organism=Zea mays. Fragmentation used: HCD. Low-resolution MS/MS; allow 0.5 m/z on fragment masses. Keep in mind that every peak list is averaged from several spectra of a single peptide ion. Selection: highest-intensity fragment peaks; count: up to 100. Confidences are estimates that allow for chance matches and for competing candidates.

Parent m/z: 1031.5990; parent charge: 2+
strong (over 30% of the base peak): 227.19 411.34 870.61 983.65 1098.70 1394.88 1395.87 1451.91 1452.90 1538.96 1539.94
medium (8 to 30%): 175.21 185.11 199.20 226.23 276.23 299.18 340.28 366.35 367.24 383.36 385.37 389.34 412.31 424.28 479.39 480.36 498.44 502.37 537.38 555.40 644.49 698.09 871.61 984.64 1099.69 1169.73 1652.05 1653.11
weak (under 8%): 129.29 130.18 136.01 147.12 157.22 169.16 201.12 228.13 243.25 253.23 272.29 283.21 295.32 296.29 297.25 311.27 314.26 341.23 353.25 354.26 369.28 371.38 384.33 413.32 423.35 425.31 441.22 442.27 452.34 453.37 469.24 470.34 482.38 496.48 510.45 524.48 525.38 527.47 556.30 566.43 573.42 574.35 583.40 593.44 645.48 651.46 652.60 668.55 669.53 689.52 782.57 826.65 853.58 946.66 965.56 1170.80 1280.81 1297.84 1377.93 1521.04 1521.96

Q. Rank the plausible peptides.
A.
* ILALLSGPQADLPEAALLTR (99%)

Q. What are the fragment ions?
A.
157.22 → y1-H2O
175.21 → y1
199.20 → a2
227.19 → b2
276.23 → y2
371.38 → y3-H2O
383.36 → a4
389.34 → y3
411.34 → b4
412.31 → b4 13C
496.48 → a5
502.37 → y4
524.48 → b5
555.40 → y5-H2O
573.42 → y5
593.44 → b6-H2O
644.49 → y6
645.48 → y6 13C
668.55 → b7
698.09 → y13(2+)
826.65 → y16(2+)
853.58 → y8-NH3
870.61 → y8
871.61 → y8 13C
946.66 → b10-H2O
965.56 → y9-H2O
983.65 → y9
984.64 → y9 13C
1098.70 → y10
1099.69 → y10 13C
1169.73 → y11
1170.80 → y11 13C
1280.81 → y12-NH3
1297.84 → y12
1394.88 → y13
1395.87 → y13 13C
1451.91 → y14
1452.90 → y14 13C
1521.96 → y15-NH3
1538.96 → y15
1539.94 → y15 13C
1652.05 → y16
1653.11 → y16 13C

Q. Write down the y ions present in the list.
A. y1, y2, y3, y4, y5, y6, y8, y9, y10, y11, y12, y13, y14, y15 and y16.

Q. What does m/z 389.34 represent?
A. m/z 389.34 is y3: the last 3 residues (LTR), charge 1+.